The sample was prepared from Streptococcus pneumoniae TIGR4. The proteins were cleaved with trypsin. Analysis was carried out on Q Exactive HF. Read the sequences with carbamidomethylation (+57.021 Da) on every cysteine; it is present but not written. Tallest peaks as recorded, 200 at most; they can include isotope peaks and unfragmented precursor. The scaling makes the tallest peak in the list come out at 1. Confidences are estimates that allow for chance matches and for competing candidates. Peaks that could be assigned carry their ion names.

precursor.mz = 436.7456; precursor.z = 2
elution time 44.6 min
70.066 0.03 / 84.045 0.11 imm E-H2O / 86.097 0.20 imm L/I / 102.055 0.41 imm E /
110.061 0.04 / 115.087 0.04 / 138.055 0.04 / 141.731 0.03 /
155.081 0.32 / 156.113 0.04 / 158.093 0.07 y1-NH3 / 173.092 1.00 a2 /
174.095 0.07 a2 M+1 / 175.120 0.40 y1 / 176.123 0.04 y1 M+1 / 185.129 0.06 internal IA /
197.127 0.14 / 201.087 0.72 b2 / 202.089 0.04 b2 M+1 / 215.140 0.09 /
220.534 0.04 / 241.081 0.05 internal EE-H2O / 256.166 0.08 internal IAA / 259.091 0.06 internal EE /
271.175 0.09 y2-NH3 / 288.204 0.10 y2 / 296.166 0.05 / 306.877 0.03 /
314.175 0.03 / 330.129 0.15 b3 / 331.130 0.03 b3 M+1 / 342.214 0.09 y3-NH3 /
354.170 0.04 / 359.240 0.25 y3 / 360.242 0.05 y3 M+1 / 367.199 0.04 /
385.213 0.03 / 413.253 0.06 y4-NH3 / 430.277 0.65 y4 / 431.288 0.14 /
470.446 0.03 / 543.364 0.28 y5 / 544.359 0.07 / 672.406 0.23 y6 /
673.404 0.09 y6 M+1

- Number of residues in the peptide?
  Number of residues: 8.

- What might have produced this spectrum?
  AEEIAALR (95%)